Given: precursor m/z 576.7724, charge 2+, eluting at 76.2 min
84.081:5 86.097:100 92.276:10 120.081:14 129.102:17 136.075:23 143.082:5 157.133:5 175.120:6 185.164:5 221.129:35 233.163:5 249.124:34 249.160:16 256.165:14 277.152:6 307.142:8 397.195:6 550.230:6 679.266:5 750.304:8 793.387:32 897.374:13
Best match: AAIFAEAGDC[+57.0215]K
Probability: 99%
Mods: carbamidomethylation on C10
Formula: C49H77N13O17S
Backbone bonds with an ion: 6 of 10
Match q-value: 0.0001
Measured neutral mass: 1151.530 Da
Order taken from the database: A7-D9, C10-K11
Fragment ions:
mz,ion
84.081,Imm-K-NH3
86.097,Imm-L/I
120.081,Imm-F
129.102,y1-H2O
143.082,b2
256.165,b3
307.142,y2
550.230,y5
679.266,y6
750.304,y7
897.374,y8

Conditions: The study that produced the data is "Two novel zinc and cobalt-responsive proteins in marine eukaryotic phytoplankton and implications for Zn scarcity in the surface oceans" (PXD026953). The sample was digested using trypsin. Which instrument? Q Exactive.